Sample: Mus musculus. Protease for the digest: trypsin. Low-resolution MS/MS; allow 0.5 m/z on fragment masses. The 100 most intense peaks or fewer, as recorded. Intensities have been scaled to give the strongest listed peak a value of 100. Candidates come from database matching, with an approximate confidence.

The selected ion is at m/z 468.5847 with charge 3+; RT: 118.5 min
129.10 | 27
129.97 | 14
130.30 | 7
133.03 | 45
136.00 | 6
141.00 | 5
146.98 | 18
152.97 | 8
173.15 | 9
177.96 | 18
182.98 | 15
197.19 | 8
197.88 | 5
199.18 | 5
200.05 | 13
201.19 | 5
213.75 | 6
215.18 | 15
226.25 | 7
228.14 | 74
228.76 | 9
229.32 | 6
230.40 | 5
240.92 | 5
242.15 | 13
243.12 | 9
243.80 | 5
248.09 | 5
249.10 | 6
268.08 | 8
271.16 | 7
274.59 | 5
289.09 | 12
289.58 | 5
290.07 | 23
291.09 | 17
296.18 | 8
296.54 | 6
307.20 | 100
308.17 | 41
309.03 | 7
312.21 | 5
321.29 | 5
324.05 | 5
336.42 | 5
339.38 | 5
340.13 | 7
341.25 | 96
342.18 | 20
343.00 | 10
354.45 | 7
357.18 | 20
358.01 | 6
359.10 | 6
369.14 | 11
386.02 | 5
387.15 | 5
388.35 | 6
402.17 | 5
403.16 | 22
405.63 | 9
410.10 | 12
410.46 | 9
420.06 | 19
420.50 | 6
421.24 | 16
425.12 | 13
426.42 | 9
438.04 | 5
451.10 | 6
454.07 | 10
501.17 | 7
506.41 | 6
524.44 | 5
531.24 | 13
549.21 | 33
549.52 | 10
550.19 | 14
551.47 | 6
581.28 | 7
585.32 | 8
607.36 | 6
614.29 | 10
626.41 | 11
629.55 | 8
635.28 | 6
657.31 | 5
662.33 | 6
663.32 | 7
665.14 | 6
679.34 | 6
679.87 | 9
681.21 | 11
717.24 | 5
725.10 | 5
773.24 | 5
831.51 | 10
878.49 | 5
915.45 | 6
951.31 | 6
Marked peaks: {"146.98": "y(1) +K", "307.20": "y(2) +C[+57.0215]", "420.06": "y(3) +I", "549.21": "y(4) +E", "662.33": "y(5) +I", "228.14": "b(2) +IN", "341.25": "b(3) +L", "614.29": "b(5) +LC[+57.0215]", "549.52": "b(9)^2+", "629.55": "b(10)^2+ +C[+57.0215]", "129.10": "y(1)-18", "289.09": "y(2)-18", "290.07": "y(2)-17", "403.16": "y(3)-17", "531.24": "y(4)-18", "200.05": "a(2)"}
Proposed sequence: INLLC[+57.0215]QIEIC[+57.0215]K (prob. 99%)
Mods: carbamidomethylation on C5 and carbamidomethylation on C10
Explained intensity: 40%
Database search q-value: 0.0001
From protein: Leukemia inhibitory factor receptor (Lifr, P42703)
Position in protein: 457-467
Organism: Mus musculus
Order taken from the database: I1-N2, L4-C5